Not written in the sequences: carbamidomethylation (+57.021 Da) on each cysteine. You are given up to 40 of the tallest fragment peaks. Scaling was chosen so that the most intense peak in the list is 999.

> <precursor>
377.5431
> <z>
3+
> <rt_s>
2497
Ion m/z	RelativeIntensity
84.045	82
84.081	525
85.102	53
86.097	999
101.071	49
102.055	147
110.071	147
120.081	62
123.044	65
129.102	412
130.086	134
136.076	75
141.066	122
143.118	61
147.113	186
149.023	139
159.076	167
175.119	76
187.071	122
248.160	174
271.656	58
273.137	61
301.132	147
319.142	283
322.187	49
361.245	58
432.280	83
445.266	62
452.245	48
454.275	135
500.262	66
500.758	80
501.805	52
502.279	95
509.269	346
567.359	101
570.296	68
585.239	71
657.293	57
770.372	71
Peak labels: 147.113: y1 | 248.160: y2 | 361.245: y3 | 432.280: y4 | 452.245: y8²⁺ | 509.269: y9²⁺ | 570.296: b5 | 770.372: b7 | 129.102: y1-H2O | 130.086: y1-NH3 | 500.262: y9-H2O²⁺ | 500.758: y9-NH3²⁺ | 84.045: E-H2O immonium | 84.081: K-NH3 immonium | 86.097: L/I immonium | 102.055: E immonium
Possible sequences:
- LNRDAEALTK (high, 99%)
Molecular formula: C47H83N15O17; Theoretical neutral mass: 1129.6091 Da; Precursor mass error: -1.5 ppm; Explained intensity: 60%; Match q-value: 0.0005; Measured neutral mass: 1129.607 Da; Stretches of unproven order: R3-A5

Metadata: The study's record names Homo sapiens and Mus musculus. The protease here was trypsin. The instrument was Q Exactive.